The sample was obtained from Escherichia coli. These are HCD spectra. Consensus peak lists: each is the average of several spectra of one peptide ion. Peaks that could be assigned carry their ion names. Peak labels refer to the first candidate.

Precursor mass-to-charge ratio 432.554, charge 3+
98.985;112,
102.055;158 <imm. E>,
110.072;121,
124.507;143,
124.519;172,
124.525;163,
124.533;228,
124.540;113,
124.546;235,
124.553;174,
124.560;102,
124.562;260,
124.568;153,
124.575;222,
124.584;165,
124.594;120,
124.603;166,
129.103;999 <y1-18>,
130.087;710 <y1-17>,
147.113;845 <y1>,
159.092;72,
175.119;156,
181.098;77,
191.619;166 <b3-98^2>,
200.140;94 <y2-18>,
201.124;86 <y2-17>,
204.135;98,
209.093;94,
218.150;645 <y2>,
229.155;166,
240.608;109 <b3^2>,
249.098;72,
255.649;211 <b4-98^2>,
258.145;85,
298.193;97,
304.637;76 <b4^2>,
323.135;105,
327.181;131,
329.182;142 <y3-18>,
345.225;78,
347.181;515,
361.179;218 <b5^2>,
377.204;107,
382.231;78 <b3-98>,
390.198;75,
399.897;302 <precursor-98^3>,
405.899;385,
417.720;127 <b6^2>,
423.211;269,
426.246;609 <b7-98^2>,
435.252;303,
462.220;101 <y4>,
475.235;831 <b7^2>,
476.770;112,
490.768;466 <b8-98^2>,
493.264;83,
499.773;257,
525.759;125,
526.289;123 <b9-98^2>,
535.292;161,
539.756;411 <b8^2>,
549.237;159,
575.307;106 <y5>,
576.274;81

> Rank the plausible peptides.
RRS[Phospho]QILDEAK 0.99

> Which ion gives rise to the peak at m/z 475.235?
m/z 475.235 represents b7^2, namely the first 7 residues (RRSQILD), charge 2+.

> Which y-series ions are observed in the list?
y1, y2, y4 and y5.

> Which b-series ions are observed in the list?
b3, b4, b5, b6, b7 and b8.

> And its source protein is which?
ATP synthase subunit b (atpF, P0ABA0), residues 82 to 91.